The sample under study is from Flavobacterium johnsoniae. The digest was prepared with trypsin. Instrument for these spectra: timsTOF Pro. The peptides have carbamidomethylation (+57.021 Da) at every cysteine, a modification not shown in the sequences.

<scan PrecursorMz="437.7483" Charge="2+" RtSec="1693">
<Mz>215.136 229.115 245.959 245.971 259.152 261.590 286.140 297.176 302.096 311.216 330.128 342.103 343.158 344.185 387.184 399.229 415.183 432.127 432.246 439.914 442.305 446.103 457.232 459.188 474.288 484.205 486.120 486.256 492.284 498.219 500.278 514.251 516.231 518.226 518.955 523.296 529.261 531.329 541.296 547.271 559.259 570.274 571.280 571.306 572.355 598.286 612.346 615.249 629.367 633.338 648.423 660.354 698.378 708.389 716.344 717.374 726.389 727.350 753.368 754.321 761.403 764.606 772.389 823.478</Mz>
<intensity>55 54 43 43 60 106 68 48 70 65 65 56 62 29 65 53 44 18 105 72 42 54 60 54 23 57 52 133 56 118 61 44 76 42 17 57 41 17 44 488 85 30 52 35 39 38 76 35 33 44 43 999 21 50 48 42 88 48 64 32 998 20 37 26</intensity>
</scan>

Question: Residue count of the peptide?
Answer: Number of residues: 8.

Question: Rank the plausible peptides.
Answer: ITIDGEVK, probability 99%

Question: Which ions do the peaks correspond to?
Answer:
y4	432.25
y5	547.27
y6	660.35
y7	761.40
b2	215.14
b5	500.28
y5-H2O	529.26
internal IDG	286.14
internal DGE	302.10
internal TIDG	387.18
internal IDGE	415.18

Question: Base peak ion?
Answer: The peak at m/z 660.354 belongs to y6, i.e. the last 6 residues (IDGEVK), charge 1+.

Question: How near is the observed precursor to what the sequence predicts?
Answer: The m/z calculates to 437.7477, so the error is +1.5 ppm.